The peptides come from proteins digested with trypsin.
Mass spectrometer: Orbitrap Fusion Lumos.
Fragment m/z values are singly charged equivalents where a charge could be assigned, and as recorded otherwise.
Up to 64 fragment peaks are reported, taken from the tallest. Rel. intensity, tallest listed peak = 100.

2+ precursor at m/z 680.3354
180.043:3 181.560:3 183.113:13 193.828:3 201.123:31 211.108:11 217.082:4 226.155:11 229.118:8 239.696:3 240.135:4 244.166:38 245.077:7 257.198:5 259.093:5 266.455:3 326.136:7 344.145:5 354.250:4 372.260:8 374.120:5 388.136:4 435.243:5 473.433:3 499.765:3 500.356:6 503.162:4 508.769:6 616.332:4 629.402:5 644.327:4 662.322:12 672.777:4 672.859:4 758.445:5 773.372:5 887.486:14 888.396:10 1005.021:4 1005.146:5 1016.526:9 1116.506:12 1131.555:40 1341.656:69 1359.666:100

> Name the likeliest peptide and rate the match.
EVDEEEEKKPK (confidence 99%)

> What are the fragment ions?
1359.67 precursor | 1131.56 y9 | 244.17 y2 | 201.12 a2 | 887.49 y7 | 1116.51 b9 | 211.11 b2-H2O | 226.16 y2-H2O | 1016.53 y8 | 372.26 y3 | 229.12 b2 | 326.14 b3-H2O | 245.08 int DE | 500.36 y4 | 508.77 y8(2+) | 758.45 y6 | 435.24 y7-H2O(2+) | 374.12 int DEE | 344.15 b3 | 629.40 y5 | 257.20 int KK | 259.09 int EE | 354.25 y3-H2O | 388.14 int EEE | 503.16 int DEEE | 217.08 int DE-CO | 499.77 y8-H2O(2+)

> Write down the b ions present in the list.
b2, b3 and b9.

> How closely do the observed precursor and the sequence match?
theoretical_mz=680.3355; error=-0.2 ppm.